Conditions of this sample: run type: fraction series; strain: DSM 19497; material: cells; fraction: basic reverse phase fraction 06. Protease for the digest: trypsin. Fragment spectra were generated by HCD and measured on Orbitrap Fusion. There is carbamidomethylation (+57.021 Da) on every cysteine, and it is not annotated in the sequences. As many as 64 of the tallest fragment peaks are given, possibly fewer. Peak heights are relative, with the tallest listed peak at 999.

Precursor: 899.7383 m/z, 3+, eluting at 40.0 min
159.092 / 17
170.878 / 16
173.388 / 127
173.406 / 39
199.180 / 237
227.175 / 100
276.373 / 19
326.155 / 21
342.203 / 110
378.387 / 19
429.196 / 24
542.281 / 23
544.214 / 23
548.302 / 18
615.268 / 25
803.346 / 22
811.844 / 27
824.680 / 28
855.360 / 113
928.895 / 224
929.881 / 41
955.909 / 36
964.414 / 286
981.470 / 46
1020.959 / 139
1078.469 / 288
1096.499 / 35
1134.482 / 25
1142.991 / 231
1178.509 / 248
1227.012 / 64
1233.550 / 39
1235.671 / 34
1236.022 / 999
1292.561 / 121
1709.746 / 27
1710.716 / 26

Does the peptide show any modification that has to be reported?
Negative.

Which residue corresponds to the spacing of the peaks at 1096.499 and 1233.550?
The gap is 137.051, which matches histidine (H), residue mass 137.059.

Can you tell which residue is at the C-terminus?
Lysine (K)

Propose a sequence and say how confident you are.
LLDAEDLAFSEMEHDFEEGDRTK
Estimated confidence: 99%

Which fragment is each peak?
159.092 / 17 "n/a"
170.878 / 16 "n/a"
173.388 / 127 "n/a"
173.406 / 39 "n/a"
199.180 / 237 "a2"
227.175 / 100 "b2"
276.373 / 19 "n/a"
326.155 / 21 "n/a"
342.203 / 110 "b3"
378.387 / 19 "n/a"
429.196 / 24 "int(LDAE)"
542.281 / 23 "b5"
544.214 / 23 "n/a"
548.302 / 18 "n/a"
615.268 / 25 "n/a"
803.346 / 22 "n/a"
811.844 / 27 "y13++"
824.680 / 28 "n/a"
855.360 / 113 "y14++"
928.895 / 224 "y15++"
929.881 / 41 "n/a"
955.909 / 36 "y16-NH3++"
964.414 / 286 "y16++"
981.470 / 46 "y8"
1020.959 / 139 "y17++"
1078.469 / 288 "y18++"
1096.499 / 35 "y9"
1134.482 / 25 "y19-NH3++"
1142.991 / 231 "y19++"
1178.509 / 248 "y20++"
1227.012 / 64 "y21-H2O++"
1233.550 / 39 "y10"
1235.671 / 34 "n/a"
1236.022 / 999 "y21++"
1292.561 / 121 "y22++"
1709.746 / 27 "n/a"
1710.716 / 26 "n/a"

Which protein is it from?
Uncharacterized protein (FEAC_18820, A0A0D8FSZ4), residues 17 to 39.